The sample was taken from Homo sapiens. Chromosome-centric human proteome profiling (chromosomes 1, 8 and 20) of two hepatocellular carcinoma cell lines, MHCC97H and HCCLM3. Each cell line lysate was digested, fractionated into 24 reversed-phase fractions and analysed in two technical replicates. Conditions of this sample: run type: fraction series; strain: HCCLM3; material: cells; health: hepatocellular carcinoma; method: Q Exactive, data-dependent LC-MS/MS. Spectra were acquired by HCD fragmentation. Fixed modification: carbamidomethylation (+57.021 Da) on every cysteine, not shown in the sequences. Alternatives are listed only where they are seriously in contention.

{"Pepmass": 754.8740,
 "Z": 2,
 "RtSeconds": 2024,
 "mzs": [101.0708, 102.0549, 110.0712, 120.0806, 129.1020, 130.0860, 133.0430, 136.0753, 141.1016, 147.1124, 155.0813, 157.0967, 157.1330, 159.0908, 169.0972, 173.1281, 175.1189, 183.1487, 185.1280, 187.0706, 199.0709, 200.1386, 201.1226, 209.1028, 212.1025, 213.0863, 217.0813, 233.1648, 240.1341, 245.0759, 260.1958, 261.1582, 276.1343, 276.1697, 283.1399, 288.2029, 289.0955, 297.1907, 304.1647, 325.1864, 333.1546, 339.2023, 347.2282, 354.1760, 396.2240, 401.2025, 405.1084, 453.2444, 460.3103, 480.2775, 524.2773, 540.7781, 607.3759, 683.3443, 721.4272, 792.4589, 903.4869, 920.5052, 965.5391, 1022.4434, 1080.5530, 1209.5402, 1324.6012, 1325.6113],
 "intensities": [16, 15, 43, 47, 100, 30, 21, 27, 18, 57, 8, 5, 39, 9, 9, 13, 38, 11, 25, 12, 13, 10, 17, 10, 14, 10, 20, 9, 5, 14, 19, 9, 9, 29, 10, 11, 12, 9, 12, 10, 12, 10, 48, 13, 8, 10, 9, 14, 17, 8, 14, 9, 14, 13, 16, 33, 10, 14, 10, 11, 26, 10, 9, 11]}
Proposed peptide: IAN[Deamidated]ECQANFISIK (firm, 99%)
PTMs: deamidation on N3 | Formula: C65H105N17O22S | Precursor error: -0.4 ppm | Cleavages seen: 10 of 12 | Protein match: Transitional endoplasmic reticulum ATPase (VCP, P55072) | Taxon: Homo sapiens | Precursor neutral mass: 1507.733 Da
Ion assignments: 101.0708 = immonium Q; 102.0549 = immonium E; 120.0806 = immonium F; 129.1020 = y1-H2O; 130.0860 = y1-NH3; 133.0430 = immonium C(cam); 147.1124 = y1; 157.1330 = a2; 185.1280 = b2; 260.1958 = y2; 333.1546 = internal-ANF; 347.2282 = y3; 405.1084 = internal-N[Deamidated]EC; 460.3103 = y4; 540.7781 = y9++; 607.3759 = y5; 721.4272 = y6; 792.4589 = y7; 903.4869 = y8-NH3; 920.5052 = y8; 1080.5530 = y9; 1324.6012 = y11; 1325.6113 = y11 isotope